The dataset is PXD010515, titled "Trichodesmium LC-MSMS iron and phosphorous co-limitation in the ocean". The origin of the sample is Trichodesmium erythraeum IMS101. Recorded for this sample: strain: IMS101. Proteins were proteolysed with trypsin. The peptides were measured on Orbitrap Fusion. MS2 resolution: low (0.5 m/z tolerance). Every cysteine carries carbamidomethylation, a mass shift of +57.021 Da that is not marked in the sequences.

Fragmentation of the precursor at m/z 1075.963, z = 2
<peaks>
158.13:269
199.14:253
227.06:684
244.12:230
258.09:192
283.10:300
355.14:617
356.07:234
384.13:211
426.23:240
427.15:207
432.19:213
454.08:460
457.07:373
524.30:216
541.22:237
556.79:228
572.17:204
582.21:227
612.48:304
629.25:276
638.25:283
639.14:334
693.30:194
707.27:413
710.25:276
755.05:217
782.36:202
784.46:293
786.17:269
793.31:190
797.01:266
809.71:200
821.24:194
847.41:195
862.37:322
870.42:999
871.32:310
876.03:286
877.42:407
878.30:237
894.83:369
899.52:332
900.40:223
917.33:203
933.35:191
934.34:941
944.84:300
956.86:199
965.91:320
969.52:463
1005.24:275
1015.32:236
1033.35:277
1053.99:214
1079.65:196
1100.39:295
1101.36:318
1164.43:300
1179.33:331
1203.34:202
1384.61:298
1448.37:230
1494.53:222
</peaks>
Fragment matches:
870.42	y15++
934.34	y8
877.42	y7
457.07	y3
639.14	b6
1164.43	y10
283.10	b3
1100.39	b10-H2O
1033.35	y9
629.25	y5
158.13	a2
878.30	y7 iso1
1015.32	y9-H2O
1494.53	y13-H2O or a14
384.13	a4
572.17	y4
917.33	y8-NH3
Call: NAPEQVSNM(ox)MVGM(ox)TGDFYK
Posterior probability: 0.90
Competing matches: NAPEQVSNMM(ox)VGM(ox)TGDFYK 0.10
PTMs: oxidation on M9 and oxidation on M13
Chemical formula: C90H139N23O32S3
Intensity explained: 32%
Cleavages seen: 10 of 18
Protein's organism: Trichodesmium erythraeum